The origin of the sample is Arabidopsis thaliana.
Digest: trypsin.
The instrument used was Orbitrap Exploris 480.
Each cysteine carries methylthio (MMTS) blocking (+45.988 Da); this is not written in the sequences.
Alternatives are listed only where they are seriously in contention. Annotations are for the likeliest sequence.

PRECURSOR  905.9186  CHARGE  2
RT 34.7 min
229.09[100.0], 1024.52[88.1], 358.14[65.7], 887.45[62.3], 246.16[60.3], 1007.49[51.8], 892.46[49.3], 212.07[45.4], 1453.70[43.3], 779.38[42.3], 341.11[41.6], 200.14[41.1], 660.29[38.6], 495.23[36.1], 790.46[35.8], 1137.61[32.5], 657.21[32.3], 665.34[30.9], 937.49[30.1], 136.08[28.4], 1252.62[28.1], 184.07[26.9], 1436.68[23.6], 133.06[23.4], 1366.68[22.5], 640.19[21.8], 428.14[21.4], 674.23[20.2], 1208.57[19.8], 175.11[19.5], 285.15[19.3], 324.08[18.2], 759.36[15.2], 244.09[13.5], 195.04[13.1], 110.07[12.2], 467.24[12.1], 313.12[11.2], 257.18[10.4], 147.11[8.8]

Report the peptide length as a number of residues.
Peptide length = 17 residues.

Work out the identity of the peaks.
133.06 (y1) | 937.49 (y9) | 1024.52 (y10) | 1137.61 (y11) | 1252.62 (y12) | 1366.68 (y13) | 1453.70 (y14) | 229.09 (b2) | 358.14 (b3) | 674.23 (b6) | 1007.49 (y10-17) | 1436.68 (y14-17) | 212.07 (b2-17) | 341.11 (b3-17) | 428.14 (b4-17) | 657.21 (b6-17) | 244.09 (NE internal) | 285.15 (GIN internal) | 110.07 (imm. H)

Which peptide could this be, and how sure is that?
#1 NNESNDISGNHVGININ (confidence 0.99)

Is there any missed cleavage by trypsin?
No, none.

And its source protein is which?
Lectin-like protein LEC (LEC, Q9LJR2), residues 150 to 166 (not unique: other genes encoding it, 1).

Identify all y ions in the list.
y1, y9, y10, y11, y12, y13 and y14.

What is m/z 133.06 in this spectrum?
The identity of the m/z 133.06 peak is y1: the last residue (N), charge 1+.